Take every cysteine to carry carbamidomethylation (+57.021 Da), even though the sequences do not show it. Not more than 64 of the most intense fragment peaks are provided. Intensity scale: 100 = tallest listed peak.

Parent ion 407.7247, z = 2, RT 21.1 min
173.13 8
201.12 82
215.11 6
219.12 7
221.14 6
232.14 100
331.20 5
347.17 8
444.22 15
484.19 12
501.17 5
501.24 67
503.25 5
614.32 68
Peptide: TVIGPDGR, high, 99%
Chemical formula: C34H59N11O12; Precursor mass error: +0.5 ppm; Residues the ladder does not order: T1-V2, G7-R8
Identified fragments:
232.14  y2+
201.12  b2+
614.32  y6+
501.24  y5+
444.22  y4+
173.13  a2+
347.17  y3+
215.11  y2-NH3+

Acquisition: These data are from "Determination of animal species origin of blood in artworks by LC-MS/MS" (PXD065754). The study identifies species-specific tryptic peptides of blood proteins from seven animal species (cat, cow, dog, goose, hen, human, pig) to determine the animal origin of blood used in artworks. Reference blood samples, model blood coatings and samples from lacquer artworks were digested and analysed by LC-MS/MS. Reference samples were each measured three times. Conditions of this sample: extract: tryptic peptide digest. The digesting enzyme was trypsin. The instrument used was timsTOF HT.